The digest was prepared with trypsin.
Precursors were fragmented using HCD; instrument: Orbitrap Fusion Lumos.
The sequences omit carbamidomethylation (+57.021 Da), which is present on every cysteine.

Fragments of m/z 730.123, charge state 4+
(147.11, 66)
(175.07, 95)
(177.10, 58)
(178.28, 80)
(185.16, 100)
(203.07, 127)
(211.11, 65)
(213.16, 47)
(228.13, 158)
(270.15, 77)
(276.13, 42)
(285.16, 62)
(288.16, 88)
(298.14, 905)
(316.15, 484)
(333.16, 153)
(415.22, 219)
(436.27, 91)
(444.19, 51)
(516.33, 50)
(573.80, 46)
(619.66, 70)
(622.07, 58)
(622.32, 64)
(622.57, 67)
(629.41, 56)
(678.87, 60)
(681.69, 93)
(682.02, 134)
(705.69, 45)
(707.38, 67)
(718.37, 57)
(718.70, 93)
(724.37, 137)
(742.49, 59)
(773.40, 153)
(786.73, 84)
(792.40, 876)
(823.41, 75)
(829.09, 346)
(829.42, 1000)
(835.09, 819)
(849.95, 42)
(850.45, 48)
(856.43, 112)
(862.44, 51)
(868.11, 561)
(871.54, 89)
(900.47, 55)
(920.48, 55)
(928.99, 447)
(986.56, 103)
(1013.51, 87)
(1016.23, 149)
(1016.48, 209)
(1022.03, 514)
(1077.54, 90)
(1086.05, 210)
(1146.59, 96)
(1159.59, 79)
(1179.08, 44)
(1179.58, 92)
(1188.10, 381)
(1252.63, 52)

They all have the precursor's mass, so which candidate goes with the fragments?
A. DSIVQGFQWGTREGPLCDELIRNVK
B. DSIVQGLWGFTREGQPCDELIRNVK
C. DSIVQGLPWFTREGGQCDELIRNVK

Answer: A

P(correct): 99%
Marked peaks:
ion	m/z
b3-H2O	298.14
y20³⁺	792.40
y21³⁺	835.09
y22³⁺	868.11
y17²⁺	1022.03
b3	316.15
y16²⁺	928.99
y20²⁺	1188.10
b4	415.22
y18²⁺	1086.05
int(VQ)	228.13
y19³⁺	773.40
int(QGF)	333.16
y18³⁺	724.37
y17³⁺ iso1	682.02
b2	203.07
y8	986.56
int(IV-CO)	185.16
y9	1146.59
a2	175.07
y17³⁺	681.69
y20-NH3²⁺	1179.58
y7²⁺	436.27
y18-NH3²⁺	1077.54
y7	871.54
a3	288.16
y17-NH3²⁺	1013.51
y19²⁺	1159.59
y16³⁺	619.66
y12²⁺	707.38
y1	147.11
int(VQG)	285.16
y11²⁺	678.87
y6	742.49
y5	629.41
y16-NH3²⁺	920.48
y15²⁺	900.47
y4	516.33
y14²⁺ iso1	850.45
int(IV)	213.16
y9²⁺	573.80
y14²⁺	849.95
int(FQ)	276.13